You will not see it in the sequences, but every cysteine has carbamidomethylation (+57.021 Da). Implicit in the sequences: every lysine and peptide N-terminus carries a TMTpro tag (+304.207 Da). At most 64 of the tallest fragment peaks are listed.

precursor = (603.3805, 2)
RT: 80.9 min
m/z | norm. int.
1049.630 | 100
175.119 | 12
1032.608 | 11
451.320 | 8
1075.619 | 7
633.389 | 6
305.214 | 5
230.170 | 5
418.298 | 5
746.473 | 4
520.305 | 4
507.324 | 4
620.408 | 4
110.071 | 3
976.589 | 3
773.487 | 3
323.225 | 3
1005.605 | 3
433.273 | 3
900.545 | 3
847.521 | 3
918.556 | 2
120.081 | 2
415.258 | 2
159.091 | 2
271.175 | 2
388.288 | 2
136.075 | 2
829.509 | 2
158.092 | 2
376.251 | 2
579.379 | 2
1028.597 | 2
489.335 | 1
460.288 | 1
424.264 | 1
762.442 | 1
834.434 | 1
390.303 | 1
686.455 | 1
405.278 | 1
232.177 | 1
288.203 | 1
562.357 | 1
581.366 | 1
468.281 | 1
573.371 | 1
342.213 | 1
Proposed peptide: QSLLTAIR, probability 0.99
Mods: only the fixed ones
Monoisotopic mass: 1204.7464 Da
Precursor mass error: +0.0 ppm
Intensity explained: 25%
Cleavages seen: 7 of 7
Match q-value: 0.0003
Measured neutral mass: 1204.746 Da
Order not shown by the fragments: none
Annotation:
175.119 → y1
633.389 → b3
305.214 → cleaved tag
746.473 → b4
520.305 → b2
773.487 → y7
433.273 → b1
900.545 → b6-H2O
847.521 → b5
918.556 → b6
415.258 → internal SLLT
271.175 → y2-NH3
829.509 → b5-H2O
158.092 → y1-NH3
460.288 → y4
686.455 → y6
405.278 → a1
288.203 → y2
573.371 → y5
342.213 → y3-NH3

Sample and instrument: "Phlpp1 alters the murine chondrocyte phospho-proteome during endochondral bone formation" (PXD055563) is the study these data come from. The sample analysed here came from Mus musculus. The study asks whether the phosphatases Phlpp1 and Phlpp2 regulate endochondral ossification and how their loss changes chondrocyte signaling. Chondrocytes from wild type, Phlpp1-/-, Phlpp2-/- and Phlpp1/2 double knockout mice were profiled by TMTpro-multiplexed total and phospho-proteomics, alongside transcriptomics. Conditions of this sample: material: chondrocytes; extract: total protein (unenriched); fraction: 01. The digestion used trypsin. Instrument = Orbitrap Fusion Lumos.